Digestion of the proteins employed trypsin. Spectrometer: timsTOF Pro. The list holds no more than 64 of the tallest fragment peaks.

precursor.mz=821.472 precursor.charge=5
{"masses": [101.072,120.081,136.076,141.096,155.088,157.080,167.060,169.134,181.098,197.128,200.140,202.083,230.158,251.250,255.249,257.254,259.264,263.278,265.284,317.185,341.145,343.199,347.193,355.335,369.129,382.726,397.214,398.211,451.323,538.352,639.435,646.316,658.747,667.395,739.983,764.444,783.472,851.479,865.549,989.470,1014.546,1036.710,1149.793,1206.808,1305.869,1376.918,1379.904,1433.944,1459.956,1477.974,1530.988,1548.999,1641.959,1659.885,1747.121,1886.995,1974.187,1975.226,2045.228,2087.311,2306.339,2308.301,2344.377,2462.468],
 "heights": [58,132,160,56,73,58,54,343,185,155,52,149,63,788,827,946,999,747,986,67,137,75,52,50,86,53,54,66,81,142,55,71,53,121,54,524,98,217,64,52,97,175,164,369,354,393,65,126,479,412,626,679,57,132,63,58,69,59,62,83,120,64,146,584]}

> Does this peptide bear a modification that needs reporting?
Yep: a TMTpro tag on the N-terminus, a TMTpro tag on K1 and a TMTpro tag on K31.

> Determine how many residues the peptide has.
31 residues.

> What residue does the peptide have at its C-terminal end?
Lysine [K].

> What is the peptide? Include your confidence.
(+304.21)-K(+304.21)VTVLGVATAPTQVLSNGVPVSNFTYSPESK(+304.21) (very high)

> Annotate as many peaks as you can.
ion	m/z
b10	1548.999
b10-H2O	1530.988
y4	764.444
b9-H2O	1459.956
b9	1477.974
b8	1376.918
b6	1206.808
b7	1305.869
y5	851.479
b4	1036.710
b5	1149.793
immonium Y	136.076
y2	538.352
y12	1659.885
immonium F	120.081
y3	667.395
y6	1014.546
b15	2087.311
y1	451.323
int VATA	343.199
int PVSNFT	646.316
b14	1974.187
b12-NH3^2	865.549
b12	1747.121
immonium Q	101.072
y4^2	382.726

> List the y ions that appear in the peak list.
y1, y2, y3, y4, y5, y6 and y12.

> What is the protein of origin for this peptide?
Lysosomal alpha-glucosidase (A0A8C2QK49), residues 902 to 932; the same sequence is also encoded elsewhere (other genes: 1).

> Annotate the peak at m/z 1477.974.
The signal at m/z 1477.974 corresponds to b9, namely the first 9 residues (KVTVLGVAT), charge 1+.